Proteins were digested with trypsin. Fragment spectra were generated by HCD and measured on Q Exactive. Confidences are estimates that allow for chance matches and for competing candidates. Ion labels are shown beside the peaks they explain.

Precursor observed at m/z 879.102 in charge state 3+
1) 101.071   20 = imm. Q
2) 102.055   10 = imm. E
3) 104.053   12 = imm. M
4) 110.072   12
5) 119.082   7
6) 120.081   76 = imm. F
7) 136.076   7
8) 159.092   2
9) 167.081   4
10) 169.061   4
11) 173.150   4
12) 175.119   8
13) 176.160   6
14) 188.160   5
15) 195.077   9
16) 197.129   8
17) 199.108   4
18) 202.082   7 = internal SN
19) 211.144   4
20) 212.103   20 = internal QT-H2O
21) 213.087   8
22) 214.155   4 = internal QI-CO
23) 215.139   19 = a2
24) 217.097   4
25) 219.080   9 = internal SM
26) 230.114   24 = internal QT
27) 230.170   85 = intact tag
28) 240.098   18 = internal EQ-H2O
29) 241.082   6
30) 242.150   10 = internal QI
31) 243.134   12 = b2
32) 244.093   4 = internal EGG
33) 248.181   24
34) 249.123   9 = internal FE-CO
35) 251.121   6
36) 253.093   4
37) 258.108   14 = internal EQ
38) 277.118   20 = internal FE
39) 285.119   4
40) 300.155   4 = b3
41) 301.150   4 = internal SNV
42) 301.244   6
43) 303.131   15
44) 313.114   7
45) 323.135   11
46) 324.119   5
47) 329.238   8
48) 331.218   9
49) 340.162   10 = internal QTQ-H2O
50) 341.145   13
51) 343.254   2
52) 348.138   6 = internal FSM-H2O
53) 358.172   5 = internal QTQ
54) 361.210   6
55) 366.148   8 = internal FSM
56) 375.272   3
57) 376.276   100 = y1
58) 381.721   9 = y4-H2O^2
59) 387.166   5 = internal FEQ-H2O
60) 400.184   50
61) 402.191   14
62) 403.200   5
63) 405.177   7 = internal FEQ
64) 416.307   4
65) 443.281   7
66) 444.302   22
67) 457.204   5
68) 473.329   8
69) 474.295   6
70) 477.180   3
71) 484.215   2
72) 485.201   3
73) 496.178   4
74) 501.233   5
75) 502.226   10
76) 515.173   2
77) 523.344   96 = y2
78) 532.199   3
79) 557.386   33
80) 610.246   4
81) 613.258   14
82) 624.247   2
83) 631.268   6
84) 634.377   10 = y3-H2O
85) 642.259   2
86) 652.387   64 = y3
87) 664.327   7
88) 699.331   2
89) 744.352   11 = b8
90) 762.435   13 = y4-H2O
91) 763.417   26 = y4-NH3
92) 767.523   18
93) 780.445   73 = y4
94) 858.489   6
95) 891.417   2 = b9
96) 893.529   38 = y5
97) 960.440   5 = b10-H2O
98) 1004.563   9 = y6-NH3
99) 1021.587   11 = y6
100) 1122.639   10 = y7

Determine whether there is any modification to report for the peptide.
Yes, it carries a TMT 6/10/11-plex tag on K21.

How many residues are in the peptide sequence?
21 amino acid residues.

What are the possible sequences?
IEGGSSNVFSMFEQTQIQEFK[TMT6plex] (prob. 0.99)

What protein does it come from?
Myosin regulatory light chain 2, ventricular/cardiac muscle isoform (Myl2, P51667), residues 10 to 30 (not unique: other genes encoding it, 1).

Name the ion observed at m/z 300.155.
The peak at m/z 300.155 belongs to b3, i.e. the first 3 residues (IEG), charge 1+.

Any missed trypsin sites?
None.

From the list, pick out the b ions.
b2, b3, b8 and b9.